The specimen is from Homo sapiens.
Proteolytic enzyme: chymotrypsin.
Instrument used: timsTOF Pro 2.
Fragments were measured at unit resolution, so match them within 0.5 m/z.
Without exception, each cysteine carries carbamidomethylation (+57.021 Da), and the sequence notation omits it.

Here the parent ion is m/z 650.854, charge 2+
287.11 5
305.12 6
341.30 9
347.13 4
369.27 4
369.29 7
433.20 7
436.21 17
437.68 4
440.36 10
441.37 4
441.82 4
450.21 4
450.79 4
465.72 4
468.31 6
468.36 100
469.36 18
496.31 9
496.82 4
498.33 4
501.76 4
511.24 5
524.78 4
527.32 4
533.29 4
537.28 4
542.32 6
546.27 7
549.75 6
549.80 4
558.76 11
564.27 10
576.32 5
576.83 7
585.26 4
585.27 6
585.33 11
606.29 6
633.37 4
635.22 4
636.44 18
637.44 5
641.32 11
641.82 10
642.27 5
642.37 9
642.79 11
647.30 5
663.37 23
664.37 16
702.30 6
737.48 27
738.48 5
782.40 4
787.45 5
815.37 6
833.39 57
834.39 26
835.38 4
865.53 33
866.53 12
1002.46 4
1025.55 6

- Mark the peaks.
  436.21 -> y4+ | 564.27 -> y5+ +Q | 833.39 -> y8+ +PAT | 369.29 -> b3+ +RLV | 468.36 -> b4+ +V | 636.44 -> b6+ +PA | 737.48 -> b7+ +T | 865.53 -> b8+ +Q | 1025.55 -> b9+ +C | 585.33 -> b11++ +GS | 546.27 -> y5-H2O+ | 647.30 -> y6-H2O+ | 815.37 -> y8-H2O+ | 341.30 -> a3+ | 440.36 -> a4+ | 641.82 -> prec-H2O++ | 469.36 -> b4+ M+1 | 637.44 -> b6+ M+1 | 738.48 -> b7+ M+1 | 834.39 -> y8+ M+1 | 866.53 -> b8+ M+1

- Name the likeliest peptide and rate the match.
  RLVVPATQCGSL - almost certain, 99%

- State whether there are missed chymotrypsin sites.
  Cleavage was missed after L2, for a total of 1.

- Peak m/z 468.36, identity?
  You are looking at b4+ at m/z 468.36, which corresponds to the first 4 residues (RLVV), charge 1+.

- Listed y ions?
  y4, y5 and y8.